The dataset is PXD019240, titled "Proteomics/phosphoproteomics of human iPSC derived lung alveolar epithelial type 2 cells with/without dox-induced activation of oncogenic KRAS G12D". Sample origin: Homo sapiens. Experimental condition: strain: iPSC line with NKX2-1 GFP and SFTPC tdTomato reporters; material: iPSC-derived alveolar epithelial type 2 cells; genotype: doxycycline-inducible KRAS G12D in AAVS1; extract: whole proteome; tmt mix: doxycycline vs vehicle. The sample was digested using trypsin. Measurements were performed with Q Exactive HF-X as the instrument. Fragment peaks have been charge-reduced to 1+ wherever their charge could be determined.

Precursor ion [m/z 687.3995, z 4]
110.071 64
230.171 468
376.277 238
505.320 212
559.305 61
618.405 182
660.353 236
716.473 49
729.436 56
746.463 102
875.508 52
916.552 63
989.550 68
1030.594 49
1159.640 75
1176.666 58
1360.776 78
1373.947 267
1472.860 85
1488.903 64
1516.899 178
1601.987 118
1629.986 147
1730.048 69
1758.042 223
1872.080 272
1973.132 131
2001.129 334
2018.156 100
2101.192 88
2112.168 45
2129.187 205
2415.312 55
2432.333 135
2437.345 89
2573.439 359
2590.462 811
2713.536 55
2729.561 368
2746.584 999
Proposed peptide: [TMT6plex]-EK[TMT6plex]AENEK[TMT6plex]IQNEQLEK[TMT6plex] (firm, 99%)
Modified residues: a TMT 6/10/11-plex tag on the N-terminus, a TMT 6/10/11-plex tag on K2, a TMT 6/10/11-plex tag on K7 and a TMT 6/10/11-plex tag on K15 | Explained intensity: 62% | Protein match: Nucleoprotein TPR (TPR, P12270) | Measured neutral mass: 2745.569 Da
What each peak is:
110.071 64 unassigned
230.171 468 tag ion
376.277 238 y1
505.320 212 y2
559.305 61 y7 2+
618.405 182 y3
660.353 236 unassigned
716.473 49 b2
729.436 56 y4-NH3
746.463 102 y4
875.508 52 y5
916.552 63 b4
989.550 68 y6
1030.594 49 b5
1159.640 75 b6
1176.666 58 unassigned
1360.776 78 unassigned
1373.947 267 unassigned
1472.860 85 unassigned
1488.903 64 a7
1516.899 178 b7
1601.987 118 a8
1629.986 147 b8
1730.048 69 a9
1758.042 223 b9
1872.080 272 b10
1973.132 131 a11
2001.129 334 b11
2018.156 100 unassigned
2101.192 88 a12
2112.168 45 b12-NH3
2129.187 205 b12
2415.312 55 unassigned
2432.333 135 unassigned
2437.345 89 unassigned
2573.439 359 unassigned
2590.462 811 unassigned
2713.536 55 unassigned
2729.561 368 unassigned
2746.584 999 precursor